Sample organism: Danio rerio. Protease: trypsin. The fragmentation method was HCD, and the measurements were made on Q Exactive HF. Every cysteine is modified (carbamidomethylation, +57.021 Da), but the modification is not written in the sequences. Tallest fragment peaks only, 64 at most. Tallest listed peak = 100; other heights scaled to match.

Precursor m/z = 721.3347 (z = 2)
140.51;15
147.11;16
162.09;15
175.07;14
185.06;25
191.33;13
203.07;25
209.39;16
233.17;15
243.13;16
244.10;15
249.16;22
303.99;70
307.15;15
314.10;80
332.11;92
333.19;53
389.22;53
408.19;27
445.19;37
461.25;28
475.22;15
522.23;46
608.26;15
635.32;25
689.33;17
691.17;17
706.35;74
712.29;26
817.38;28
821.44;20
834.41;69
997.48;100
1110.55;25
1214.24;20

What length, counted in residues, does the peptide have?
Its length is 12 residues.

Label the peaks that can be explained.
y1 (147.11), a2 (175.07), b2-H2O (185.06), b2 (203.07), int(EL) (243.13), y2 (307.15), b3-H2O (314.10), b3 (332.11), y3 (408.19), b4 (445.19), y4 (522.23), b5 (608.26), y5 (635.32), y6-NH3 (689.33), y6 (706.35), y7-NH3 (817.38), y7 (834.41), y8 (997.48), y9 (1110.55)

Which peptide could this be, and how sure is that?
DSELYQALNTCK
Estimated confidence: 99%